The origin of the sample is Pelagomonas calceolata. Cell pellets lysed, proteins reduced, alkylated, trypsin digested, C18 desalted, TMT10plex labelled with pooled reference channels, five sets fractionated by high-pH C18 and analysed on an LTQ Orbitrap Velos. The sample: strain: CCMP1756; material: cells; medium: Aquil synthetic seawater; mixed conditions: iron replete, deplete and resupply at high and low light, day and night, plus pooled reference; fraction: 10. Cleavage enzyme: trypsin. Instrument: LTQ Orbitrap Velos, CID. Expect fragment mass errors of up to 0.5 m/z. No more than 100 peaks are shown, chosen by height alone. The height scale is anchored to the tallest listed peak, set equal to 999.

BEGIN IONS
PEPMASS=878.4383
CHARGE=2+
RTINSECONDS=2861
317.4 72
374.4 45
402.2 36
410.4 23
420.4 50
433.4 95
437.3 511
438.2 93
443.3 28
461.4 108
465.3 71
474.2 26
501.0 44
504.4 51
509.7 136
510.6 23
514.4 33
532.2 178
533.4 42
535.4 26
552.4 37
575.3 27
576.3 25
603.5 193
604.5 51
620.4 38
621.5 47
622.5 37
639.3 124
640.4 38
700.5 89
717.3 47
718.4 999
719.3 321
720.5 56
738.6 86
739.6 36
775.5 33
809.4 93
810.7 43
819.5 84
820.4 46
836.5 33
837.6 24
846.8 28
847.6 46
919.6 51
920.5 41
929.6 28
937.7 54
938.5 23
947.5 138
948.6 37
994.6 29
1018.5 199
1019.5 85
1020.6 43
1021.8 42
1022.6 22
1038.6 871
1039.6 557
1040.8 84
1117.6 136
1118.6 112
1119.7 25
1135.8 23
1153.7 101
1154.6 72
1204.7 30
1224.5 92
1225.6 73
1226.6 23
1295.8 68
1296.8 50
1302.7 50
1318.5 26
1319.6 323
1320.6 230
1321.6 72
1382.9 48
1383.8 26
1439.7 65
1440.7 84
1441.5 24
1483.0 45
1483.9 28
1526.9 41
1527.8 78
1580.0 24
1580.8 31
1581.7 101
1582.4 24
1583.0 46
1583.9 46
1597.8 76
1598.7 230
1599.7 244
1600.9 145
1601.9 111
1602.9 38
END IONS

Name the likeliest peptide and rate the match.
(tmt)-SGSAADTQAVSDYVR, probability 99%

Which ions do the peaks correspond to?
317.4 → b1
433.4 → a3
437.3 → y3
438.2 → y3 isotope
443.3 → b3-H2O
461.4 → b3
514.4 → b4-H2O
532.2 → b4
533.4 → b4 isotope
552.4 → y4
575.3 → a5
603.5 → b5
604.5 → b5 isotope
639.3 → y5
640.4 → y5 isotope
718.4 → b6
719.3 → b6 isotope
809.4 → y7
819.5 → b7
820.4 → b7 isotope
947.5 → b8
948.6 → b8 isotope
1018.5 → b9
1019.5 → b9 isotope
1038.6 → y9
1039.6 → y9 isotope
1117.6 → b10
1118.6 → b10 isotope
1153.7 → y10
1154.6 → y10 isotope
1204.7 → b11
1224.5 → y11
1225.6 → y11 isotope
1319.6 → b12
1320.6 → b12 isotope
1439.7 → y14
1581.7 → b14

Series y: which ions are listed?
y3, y4, y5, y7, y9, y10, y11 and y14.

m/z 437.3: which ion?
The signal at m/z 437.3 is annotated y3: the last 3 residues (YVR), charge 1+.

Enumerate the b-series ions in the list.
b1, b3, b4, b5, b6, b7, b8, b9, b10, b11, b12 and b14.

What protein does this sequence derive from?
Proteasome subunit beta (PCAL00307_LOCUS22057, A0A6S8YMN1), residues 68 to 82.